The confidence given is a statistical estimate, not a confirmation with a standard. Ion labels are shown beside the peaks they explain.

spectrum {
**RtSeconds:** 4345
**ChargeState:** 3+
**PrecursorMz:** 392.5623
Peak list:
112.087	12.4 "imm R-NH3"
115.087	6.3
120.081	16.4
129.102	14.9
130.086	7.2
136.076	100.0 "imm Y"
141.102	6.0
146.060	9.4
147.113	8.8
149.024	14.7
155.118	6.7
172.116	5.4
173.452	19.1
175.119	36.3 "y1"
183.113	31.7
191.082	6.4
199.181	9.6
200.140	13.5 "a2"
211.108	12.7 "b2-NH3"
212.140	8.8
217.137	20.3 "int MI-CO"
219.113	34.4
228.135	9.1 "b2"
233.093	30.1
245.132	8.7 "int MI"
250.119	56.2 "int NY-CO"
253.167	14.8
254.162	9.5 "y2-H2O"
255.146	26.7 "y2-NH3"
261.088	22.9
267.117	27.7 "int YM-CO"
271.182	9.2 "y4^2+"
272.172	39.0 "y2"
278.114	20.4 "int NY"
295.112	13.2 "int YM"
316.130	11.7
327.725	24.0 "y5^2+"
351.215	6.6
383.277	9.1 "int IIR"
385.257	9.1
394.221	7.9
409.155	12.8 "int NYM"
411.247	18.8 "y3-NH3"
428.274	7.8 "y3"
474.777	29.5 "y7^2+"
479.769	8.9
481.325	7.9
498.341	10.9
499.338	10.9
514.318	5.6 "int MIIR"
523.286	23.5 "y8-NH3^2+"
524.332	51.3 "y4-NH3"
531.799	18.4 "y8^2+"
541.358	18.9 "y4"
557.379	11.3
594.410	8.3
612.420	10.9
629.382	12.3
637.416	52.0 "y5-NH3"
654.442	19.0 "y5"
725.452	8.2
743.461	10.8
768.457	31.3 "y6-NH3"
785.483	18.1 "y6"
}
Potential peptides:
1. LNYMIIRPR (0.99)
Chemical formula: C53H90N16O12S | Share of listed intensity explained: 65%

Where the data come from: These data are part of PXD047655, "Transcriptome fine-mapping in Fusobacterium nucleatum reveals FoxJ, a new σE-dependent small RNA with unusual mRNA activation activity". Sample organism: Fusobacterium nucleatum subsp. nucleatum ATCC 23726. The sample: strain: ATCC 23726; material: cells; genome: NZ_CP028109.1. For digestion, trypsin was used. Tandem mass spectra were obtained on Orbitrap Fusion by means of HCD fragmentation.